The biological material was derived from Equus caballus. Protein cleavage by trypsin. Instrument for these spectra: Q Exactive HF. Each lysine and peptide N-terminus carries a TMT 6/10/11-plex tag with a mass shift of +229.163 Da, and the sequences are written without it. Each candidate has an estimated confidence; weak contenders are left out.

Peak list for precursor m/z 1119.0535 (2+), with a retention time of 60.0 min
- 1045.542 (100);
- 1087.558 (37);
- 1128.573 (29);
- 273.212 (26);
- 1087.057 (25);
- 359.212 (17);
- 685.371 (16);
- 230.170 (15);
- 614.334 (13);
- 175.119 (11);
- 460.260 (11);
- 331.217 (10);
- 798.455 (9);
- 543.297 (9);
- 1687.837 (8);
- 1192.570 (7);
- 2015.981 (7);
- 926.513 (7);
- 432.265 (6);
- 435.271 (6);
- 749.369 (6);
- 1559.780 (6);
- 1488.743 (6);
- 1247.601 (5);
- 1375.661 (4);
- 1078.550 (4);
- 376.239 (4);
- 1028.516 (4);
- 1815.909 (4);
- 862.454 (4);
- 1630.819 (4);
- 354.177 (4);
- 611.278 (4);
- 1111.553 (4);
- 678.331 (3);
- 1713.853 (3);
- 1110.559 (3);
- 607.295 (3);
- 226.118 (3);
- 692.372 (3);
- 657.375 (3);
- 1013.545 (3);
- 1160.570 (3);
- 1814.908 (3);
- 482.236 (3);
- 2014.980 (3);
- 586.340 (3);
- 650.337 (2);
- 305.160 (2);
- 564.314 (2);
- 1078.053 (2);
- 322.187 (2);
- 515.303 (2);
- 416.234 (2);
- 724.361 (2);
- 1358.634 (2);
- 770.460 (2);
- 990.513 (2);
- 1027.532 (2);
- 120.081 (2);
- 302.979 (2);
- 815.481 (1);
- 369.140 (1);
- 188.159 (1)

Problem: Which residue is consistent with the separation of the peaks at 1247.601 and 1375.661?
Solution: Difference 128.060, in line with glutamine (Q) (residue mass 128.059).

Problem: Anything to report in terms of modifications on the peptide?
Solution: Yes. To be listed: oxidation on M3.

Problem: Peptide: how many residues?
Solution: The peptide is 17 residues long.

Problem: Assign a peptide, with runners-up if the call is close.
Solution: ETM[Oxidation]AALQSDPQQQELFR (0.99)

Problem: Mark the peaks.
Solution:
imm F	120.081
y(1)	175.119
internal PQ	226.118
cleaved tag	230.170
y(2)-NH3	305.160
y(2)	322.187
a(1)	331.217
internal PQQ	354.177
b(1)	359.212
a(2)	432.265
y(3)	435.271
b(2)	460.260
internal PQQQ	482.236
b(3)-CH4SO	543.297
y(4)	564.314
b(3)	607.295
internal PQQQE	611.278
b(4)-CH4SO	614.334
a(4)	650.337
b(4)	678.331
b(5)-CH4SO	685.371
y(5)	692.372
internal PQQQEL	724.361
b(5)	749.369
b(6)-CH4SO	798.455
b(6)	862.454
b(7)-CH4SO	926.513
b(7)	990.513
b(8)-CH4SO	1013.545
y(8)-H2O	1027.532
y(8)-NH3	1028.516
y(8)	1045.542
precursor-CH4SO^2	1087.057
precursor-CH4SO^2 13C	1087.558
b(9)-CH4SO	1128.573
y(9)	1160.570
b(9)	1192.570
y(10)	1247.601
y(11)-NH3	1358.634
y(11)	1375.661
y(12)	1488.743
y(13)	1559.780
y(14)	1630.819
y(15)-CH4SO	1713.853
y(16)-CH4SO	1814.908
y(16)-CH4SO 13C	1815.909